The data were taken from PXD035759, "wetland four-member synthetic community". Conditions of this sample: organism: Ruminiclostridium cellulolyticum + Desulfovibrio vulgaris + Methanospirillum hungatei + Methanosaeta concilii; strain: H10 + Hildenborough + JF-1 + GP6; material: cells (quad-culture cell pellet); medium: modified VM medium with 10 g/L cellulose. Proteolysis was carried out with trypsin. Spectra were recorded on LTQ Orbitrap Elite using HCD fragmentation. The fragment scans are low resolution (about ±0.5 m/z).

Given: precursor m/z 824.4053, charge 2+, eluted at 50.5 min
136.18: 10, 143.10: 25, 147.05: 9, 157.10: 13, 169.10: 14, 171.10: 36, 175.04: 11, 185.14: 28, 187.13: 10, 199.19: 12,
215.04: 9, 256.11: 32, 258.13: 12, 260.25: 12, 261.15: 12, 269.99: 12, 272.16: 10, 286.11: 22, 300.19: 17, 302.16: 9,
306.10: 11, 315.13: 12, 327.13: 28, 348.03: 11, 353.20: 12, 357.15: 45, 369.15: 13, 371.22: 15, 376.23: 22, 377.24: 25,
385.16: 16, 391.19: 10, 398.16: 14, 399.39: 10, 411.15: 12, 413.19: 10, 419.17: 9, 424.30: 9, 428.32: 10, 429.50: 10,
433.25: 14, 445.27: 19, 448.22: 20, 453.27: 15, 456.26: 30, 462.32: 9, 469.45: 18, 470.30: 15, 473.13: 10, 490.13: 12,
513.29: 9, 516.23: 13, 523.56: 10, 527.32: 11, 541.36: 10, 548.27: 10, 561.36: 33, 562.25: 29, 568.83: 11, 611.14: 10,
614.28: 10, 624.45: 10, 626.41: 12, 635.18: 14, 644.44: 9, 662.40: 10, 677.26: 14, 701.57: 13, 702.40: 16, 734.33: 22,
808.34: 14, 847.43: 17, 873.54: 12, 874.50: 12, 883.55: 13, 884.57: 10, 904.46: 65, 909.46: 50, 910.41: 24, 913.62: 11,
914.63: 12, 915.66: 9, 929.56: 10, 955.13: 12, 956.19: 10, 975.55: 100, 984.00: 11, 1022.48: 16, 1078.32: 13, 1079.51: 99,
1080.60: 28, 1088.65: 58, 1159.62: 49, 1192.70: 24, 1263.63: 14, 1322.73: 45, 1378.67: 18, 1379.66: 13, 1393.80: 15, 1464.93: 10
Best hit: AVVDALGITMDWNDK
Estimated confidence: almost certain, 99%
Chemical formula: C72H114N18O24S
Precursor error: -0.8 ppm
Explained intensity: 30%
Bond coverage: 12 of 14
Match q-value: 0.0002
Source protein: S-layer domain protein (Ccel_1376, B8I1D2)
Organism: Ruminiclostridium cellulolyticum
Observed mass: 1646.796 Da
Residues the ladder does not order: A1-V2, N13-D14
Fragment matches:
* 143.10 = a2
* 147.05 = y1
* 171.10 = b2
* 357.15 = a4
* 376.23 = y3
* 385.16 = b4
* 428.32 = a5
* 456.26 = b5
* 541.36 = a6
* 562.25 = y4
* 626.41 = b7
* 677.26 = y5
* 808.34 = y6
* 909.46 = y7
* 910.41 = y7 iso1
* 1022.48 = y8
* 1079.51 = y9
* 1080.60 = y9 iso1
* 1192.70 = y10
* 1263.63 = y11
* 1378.67 = y12
* 1379.66 = y12 iso1